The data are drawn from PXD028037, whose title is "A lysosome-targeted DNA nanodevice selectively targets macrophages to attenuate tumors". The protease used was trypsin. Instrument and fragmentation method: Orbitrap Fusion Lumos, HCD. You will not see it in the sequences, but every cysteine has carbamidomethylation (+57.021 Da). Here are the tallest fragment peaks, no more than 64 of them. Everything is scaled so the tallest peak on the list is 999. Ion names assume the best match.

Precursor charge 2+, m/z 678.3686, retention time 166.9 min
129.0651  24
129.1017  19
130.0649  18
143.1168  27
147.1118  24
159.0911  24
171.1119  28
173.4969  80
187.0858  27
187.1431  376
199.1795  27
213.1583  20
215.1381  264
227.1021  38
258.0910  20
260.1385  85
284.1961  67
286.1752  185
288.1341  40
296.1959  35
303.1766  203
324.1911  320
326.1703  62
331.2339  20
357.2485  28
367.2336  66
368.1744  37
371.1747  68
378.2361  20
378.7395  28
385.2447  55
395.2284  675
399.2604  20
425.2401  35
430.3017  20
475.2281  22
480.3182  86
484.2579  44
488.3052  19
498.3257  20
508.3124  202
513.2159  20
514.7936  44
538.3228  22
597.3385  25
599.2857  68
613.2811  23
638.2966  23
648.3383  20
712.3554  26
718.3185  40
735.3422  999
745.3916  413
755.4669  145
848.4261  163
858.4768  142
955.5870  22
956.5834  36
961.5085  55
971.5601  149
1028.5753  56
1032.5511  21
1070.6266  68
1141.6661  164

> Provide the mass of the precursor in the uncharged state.
That works out to 1354.723 Da: (m/z − 1.00728) × 2.

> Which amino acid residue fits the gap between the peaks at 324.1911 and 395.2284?
The distance between the peaks is 71.0373, which fits the residue mass of alanine (A), 71.0371.

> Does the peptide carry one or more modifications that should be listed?
Yes, it bears cyclisation to pyroglutamate on the N-terminus.

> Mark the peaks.
303.1766 is y2, 475.2281 is y4, 735.3422 is y6, 368.1744 is y6(2+), 848.4261 is y7, 961.5085 is y8, 1032.5511 is y9, 324.1911 is b3, 395.2284 is b4, 508.3124 is b5, 718.3185 is y6-NH3, 296.1959 is a3, 367.2336 is a4, 480.3182 is a5, 143.1168 is internal VA-CO, 171.1119 is internal VA, 213.1583 is internal LV, 284.1961 is internal LVA

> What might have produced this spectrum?
1. (pyro)-QLVALIPYGDQR [0.99]
Probably mixed in: TWGADVVNMTTVPEVVLAK (3+), giving 147.1118 is y1, 288.1341 is b2, 331.2339 is y3, 430.3017 is y4, 755.4669 is y7, 955.5870 is y9